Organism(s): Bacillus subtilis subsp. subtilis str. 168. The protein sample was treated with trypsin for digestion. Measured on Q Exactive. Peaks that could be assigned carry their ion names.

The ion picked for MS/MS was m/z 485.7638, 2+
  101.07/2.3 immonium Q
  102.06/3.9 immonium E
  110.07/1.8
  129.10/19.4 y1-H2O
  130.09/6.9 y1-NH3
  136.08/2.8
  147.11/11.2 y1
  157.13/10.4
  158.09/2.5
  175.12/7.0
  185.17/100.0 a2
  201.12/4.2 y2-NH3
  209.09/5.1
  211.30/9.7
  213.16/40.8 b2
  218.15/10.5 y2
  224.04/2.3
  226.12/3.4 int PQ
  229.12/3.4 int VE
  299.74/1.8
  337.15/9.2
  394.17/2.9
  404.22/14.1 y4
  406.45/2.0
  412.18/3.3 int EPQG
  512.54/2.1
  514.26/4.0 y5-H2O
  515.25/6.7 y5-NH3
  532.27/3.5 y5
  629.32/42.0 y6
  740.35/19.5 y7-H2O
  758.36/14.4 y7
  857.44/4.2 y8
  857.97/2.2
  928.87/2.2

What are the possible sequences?
LVEPQGEAK (0.99)

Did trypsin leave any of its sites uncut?
The peptide contains none.

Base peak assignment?
For m/z 185.17, the assignment is a2: the first 2 residues (LV), charge 1+, minus CO.

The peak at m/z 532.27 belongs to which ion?
That's y5 at m/z 532.27, in other words the last 5 residues (QGEAK), charge 1+.